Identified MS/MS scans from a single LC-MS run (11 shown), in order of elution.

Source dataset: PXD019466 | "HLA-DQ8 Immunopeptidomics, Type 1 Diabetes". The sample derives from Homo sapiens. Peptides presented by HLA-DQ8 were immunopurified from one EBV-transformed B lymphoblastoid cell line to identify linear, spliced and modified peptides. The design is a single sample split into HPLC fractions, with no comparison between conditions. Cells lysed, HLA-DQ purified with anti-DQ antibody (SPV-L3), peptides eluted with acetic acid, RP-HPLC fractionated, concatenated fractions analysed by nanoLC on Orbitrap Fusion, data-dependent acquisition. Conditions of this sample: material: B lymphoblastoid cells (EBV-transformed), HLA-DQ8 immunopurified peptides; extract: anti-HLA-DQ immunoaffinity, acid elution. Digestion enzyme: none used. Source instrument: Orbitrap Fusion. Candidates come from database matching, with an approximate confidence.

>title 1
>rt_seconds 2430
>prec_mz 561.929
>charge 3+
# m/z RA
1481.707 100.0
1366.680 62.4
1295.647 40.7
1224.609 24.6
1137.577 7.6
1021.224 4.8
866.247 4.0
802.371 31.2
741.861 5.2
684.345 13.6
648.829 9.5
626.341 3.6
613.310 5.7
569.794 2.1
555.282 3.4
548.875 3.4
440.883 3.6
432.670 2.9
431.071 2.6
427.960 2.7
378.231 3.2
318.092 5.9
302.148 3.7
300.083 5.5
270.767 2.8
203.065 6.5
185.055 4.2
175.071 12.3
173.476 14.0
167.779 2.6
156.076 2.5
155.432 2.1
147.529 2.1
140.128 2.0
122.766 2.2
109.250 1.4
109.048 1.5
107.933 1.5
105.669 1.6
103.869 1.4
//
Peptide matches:
1. DSDAASPREEPRAPW (0.99)
Elemental formula: C71H106N22O26 | Residues the ladder does not order: D1-S2, P7-E10, P11-A13, P14-W15
Matched peaks:
175.07,a2
185.06,b2-H2O
203.07,b2
300.08,b3-H2O
302.15,y2
318.09,b3
626.34,y5
1137.58,y9
1224.61,y10
1295.65,y11
1366.68,y12
1481.71,y13

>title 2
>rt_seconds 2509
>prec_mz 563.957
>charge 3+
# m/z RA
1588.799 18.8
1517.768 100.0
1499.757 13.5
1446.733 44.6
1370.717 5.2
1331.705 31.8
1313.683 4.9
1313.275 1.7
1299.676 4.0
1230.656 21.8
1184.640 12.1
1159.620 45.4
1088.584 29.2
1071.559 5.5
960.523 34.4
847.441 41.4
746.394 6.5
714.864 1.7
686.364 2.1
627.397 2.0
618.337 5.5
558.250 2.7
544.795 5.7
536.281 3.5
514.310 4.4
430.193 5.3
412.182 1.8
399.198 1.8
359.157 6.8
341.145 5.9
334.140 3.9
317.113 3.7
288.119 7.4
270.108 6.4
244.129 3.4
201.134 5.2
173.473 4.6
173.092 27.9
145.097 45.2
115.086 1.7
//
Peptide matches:
1. TAADTAAQITQRKWE (0.99)
Elemental formula: C72H116N22O25 | Residues the ladder does not order: R12-K13, W14-E15
Matched peaks:
145.10,a2
173.09,b2
244.13,b3
270.11,internal-ADT-H2O
288.12,internal-ADT
334.14,y2
341.15,b4-H2O
359.16,b4
514.31,internal-TQRK
536.28,y8-NH3 2+
544.80,y8 2+
618.34,y4
714.86,y12-H2O 2+
746.39,y5
847.44,y6
960.52,y7
1071.56,y8-NH3
1088.58,y8
1159.62,y9
1230.66,y10
1313.68,y11-H2O
1331.71,y11
1446.73,y12
1499.76,y13-H2O
1517.77,y13
1588.80,y14

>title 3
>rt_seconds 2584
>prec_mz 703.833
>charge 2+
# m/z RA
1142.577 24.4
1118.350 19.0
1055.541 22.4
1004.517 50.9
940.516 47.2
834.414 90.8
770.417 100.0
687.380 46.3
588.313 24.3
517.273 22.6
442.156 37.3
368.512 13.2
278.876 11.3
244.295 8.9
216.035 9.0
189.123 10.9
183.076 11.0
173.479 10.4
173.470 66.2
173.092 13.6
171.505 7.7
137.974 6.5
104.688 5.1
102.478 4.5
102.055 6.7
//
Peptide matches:
1. EASDGIM(ox)VARGDLG (0.90)
Elemental formula: C56H95N17O23S | Residues the ladder does not order: E1-D4, G5-I6, R10-D12, L13-G14
Matched peaks:
102.06,a1
173.09,a2
183.08,b2-H2O
189.12,y2
442.16,b5-H2O
517.27,y5
588.31,y6
687.38,y7
770.42,y8-CH4SO
834.41,y8
940.52,y10-CH4SO
1004.52,y10
1055.54,y11-CH4SO
1142.58,y12-CH4SO

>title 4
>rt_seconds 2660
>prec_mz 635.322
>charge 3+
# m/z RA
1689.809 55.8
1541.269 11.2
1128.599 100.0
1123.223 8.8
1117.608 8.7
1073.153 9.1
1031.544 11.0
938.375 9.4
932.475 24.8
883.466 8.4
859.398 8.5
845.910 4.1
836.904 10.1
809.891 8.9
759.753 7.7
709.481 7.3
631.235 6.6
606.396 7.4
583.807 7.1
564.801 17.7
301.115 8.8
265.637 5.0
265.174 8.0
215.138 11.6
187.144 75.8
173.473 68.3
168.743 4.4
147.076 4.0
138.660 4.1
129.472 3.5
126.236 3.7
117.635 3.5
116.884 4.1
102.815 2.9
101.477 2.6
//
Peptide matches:
1. TLADNFNPVSEERGKVQ (0.90)
Elemental formula: C81H130N24O29 | Residues the ladder does not order: T1-L2, D4-N7, S10-V16
Matched peaks:
147.08,y1
187.14,a2
215.14,b2
301.12,internal-ADN
564.80,y10 2+
809.89,y14 2+
836.90,y15-NH3 2+
932.48,y8
1031.54,y9
1128.60,y10
1689.81,y15

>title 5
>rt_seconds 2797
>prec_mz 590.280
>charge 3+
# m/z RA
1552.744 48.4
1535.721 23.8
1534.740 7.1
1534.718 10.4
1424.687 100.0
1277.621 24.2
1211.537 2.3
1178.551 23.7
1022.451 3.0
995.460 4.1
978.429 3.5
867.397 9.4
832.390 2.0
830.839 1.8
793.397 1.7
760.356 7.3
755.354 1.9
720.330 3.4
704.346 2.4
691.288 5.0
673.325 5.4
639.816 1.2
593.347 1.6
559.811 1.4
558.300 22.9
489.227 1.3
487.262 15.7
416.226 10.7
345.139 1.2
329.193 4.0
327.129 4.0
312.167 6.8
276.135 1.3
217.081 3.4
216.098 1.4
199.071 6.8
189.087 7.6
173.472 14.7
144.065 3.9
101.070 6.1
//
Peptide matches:
1. DTQFVRFDSDAASPRG (0.99)
Elemental formula: C75H113N23O27 | Residues the ladder does not order: D1-T2, F7-D8, P14-G16
Matched peaks:
101.07,immonium Q
189.09,a2
199.07,b2-H2O
217.08,b2
276.14,internal-QF
312.17,y3-NH3
327.13,b3-H2O
329.19,y3
345.14,b3
416.23,y4
487.26,y5
558.30,y6
673.33,y7
760.36,y8
1022.45,y10
1178.55,y11
1211.54,b10
1277.62,y12
1424.69,y13
1534.74,y14-H2O
1535.72,y14-NH3
1552.74,y14

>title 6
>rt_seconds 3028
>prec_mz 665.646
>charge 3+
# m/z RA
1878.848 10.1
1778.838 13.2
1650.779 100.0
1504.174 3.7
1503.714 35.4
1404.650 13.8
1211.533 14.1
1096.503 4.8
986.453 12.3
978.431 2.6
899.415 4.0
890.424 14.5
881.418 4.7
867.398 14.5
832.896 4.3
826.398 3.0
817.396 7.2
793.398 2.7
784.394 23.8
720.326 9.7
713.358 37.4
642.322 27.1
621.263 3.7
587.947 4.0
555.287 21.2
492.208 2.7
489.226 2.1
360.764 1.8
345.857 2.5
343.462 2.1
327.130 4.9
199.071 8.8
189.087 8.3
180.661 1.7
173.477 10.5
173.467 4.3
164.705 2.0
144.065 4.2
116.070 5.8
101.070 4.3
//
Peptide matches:
1. DTQFVRFDSDAASPRGEP (0.99)
Elemental formula: C85H127N25O31 | Residues the ladder does not order: D1-T2, R6-D8, P14-E17
Matched peaks:
101.07,immonium Q
116.07,y1
189.09,a2
199.07,b2-H2O
327.13,b3-H2O
492.21,b4
555.29,y5
642.32,y6
713.36,y7
784.39,y8
867.40,b16-NH3 2+
881.42,y9-H2O
899.42,y9
986.45,y10
1096.50,b9
1211.53,b10
1404.65,y13
1503.71,y14
1650.78,y15
1778.84,y16

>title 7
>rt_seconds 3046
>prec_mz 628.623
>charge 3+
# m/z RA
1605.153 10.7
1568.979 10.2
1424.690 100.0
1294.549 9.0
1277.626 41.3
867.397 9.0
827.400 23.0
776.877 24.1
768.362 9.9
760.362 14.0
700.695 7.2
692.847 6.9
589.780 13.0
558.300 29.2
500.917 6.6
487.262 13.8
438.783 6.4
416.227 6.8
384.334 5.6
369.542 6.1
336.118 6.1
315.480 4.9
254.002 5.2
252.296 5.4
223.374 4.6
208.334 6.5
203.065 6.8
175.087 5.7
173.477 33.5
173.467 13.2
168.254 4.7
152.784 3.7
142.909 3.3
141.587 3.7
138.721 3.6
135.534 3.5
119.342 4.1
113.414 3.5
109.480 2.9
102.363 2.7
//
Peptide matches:
1. DDTQFVRFDSDAASPRG (0.99)
Elemental formula: C79H118N24O30 | Residues the ladder does not order: R7-D9, S10-D11, S14-G17
Matched peaks:
203.07,a2
416.23,y4
487.26,y5
558.30,y6
589.78,y11 2+
760.36,y8
768.36,y14-NH3 2+
776.88,y14 2+
827.40,y15 2+
1277.63,y12
1424.69,y13

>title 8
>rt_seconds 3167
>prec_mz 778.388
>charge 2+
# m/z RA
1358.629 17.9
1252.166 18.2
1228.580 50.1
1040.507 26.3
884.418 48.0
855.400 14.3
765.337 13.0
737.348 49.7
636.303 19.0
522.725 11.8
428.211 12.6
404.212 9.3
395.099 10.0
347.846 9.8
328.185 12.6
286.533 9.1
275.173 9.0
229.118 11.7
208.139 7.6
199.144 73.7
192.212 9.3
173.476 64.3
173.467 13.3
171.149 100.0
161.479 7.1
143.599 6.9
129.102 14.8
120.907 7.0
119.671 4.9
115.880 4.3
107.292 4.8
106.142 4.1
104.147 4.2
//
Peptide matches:
1. VVESTGVFTTMEKAG (0.99)
Elemental formula: C67H110N16O24S | Residues the ladder does not order: S4-T5, G6-V7, T10-M11, K13-G15
Matched peaks:
171.15,a2
199.14,b2
229.12,internal-VE
275.17,y3
328.19,b3
404.21,y4
636.30,y6
737.35,y7
884.42,y8
1040.51,y10
1228.58,y12

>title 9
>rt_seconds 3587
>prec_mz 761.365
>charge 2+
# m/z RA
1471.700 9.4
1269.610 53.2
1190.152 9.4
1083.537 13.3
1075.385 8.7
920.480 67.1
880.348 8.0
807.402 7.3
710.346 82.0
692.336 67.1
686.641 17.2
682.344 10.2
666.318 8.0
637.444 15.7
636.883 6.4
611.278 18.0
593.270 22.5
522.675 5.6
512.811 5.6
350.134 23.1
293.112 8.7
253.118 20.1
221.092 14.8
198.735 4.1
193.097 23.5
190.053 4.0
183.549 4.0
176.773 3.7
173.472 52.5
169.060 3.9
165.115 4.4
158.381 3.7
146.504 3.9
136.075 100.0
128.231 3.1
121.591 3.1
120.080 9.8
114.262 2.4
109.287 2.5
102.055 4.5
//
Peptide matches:
1. DGVTHTVPIYEGYA (0.90)
Elemental formula: C69H100N16O23 | Residues the ladder does not order: D1-T6, E11-G12, Y13-A14
Matched peaks:
102.06,immonium E
136.08,immonium Y
193.10,internal-GY-CO
221.09,internal-GY
253.12,y2
293.11,internal-YE
350.13,internal-YEG
593.27,b6-H2O
611.28,b6
692.34,b7-H2O
710.35,b7
807.40,b8
920.48,b9
1083.54,b10
1269.61,b12

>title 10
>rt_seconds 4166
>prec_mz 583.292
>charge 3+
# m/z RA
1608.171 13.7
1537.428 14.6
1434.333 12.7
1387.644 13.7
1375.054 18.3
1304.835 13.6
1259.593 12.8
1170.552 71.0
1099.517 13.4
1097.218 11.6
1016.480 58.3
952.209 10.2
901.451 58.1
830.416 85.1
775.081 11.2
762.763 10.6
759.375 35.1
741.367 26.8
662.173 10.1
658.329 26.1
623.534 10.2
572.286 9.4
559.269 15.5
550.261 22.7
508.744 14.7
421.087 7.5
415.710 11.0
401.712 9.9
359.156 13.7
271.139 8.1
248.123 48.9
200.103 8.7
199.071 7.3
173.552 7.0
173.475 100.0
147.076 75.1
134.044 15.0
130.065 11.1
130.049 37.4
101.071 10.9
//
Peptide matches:
1. DLRSWTAADTAAQITQ (0.99)
Elemental formula: C74H118N22O27 | Residues the ladder does not order: D1-W5
Matched peaks:
101.07,immonium Q
130.05,y1-NH3
147.08,y1
200.10,internal-AQ
248.12,y2
271.14,internal-AAQ
359.16,internal-TAAD
415.71,b7 2+
508.74,b9 2+
550.26,b10-H2O 2+
559.27,b10 2+
658.33,b5
741.37,b6-H2O
759.38,b6
830.42,b7
901.45,b8
1016.48,b9
1099.52,b10-H2O
1170.55,b11-H2O
1259.59,b12
1387.64,b13

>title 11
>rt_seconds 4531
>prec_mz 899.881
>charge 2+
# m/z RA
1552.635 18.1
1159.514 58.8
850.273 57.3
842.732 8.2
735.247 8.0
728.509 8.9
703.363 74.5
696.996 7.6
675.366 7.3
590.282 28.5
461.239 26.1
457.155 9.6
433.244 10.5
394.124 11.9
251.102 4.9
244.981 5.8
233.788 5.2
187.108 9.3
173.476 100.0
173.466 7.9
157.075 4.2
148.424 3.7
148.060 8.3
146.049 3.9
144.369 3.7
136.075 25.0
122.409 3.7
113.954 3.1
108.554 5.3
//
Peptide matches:
1. IPSYIEPEDDYDDVE (0.90)
Elemental formula: C79H111N15O33 | Residues the ladder does not order: I1-Y4, I5-E6, P7-D10, Y11-D13
Matched peaks:
136.08,immonium Y
148.06,y1
394.12,internal-DDY
433.24,a4
457.16,internal-PEDD
461.24,b4
590.28,internal-PSYIE
675.37,a6
703.36,b6
735.25,internal-PEDDYD
1159.51,b10
1552.64,b13